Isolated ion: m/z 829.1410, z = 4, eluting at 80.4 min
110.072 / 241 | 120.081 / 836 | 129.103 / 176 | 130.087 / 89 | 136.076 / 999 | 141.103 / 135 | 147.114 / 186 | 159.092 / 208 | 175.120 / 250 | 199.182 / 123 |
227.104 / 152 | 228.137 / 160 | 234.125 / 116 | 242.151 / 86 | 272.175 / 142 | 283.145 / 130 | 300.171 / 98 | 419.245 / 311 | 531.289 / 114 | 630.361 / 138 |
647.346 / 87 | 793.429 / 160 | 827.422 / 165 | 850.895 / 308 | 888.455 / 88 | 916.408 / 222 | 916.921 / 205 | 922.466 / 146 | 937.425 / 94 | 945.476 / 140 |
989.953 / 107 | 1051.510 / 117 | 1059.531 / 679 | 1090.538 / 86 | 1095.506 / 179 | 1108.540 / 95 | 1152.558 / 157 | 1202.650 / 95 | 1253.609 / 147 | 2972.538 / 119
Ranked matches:
  LITM[+15.9949]GLGGEGYLNFMGNEFGHPEWIDFPR (high, 90%)
Calculated monoisotopic mass: 3312.5372 Da; Cleavages seen: 11 of 28; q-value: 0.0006; Observed mass: 3312.535 Da; Residues the ladder does not order: L1-E9, L12-N13, G16-F19, G20-H21, P22-D26
Fragment annotation:
  110.072 imm. H
  120.081 imm. F
  136.076 imm. Y
  159.092 imm. W
  175.120 y1
  199.182 a2
  227.104 internal PE
  228.137 internal LN
  272.175 y2
  300.171 internal WI
  419.245 y3
  850.895 y14++
  888.455 b9
  916.408 y15++
  945.476 b10
  989.953 y16++
  1059.531 y8
  1090.538 b11-H2O
  1108.540 b11
  1253.609 y10

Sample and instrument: Protein digestion was performed with trypsin. Method used for fragmentation: HCD.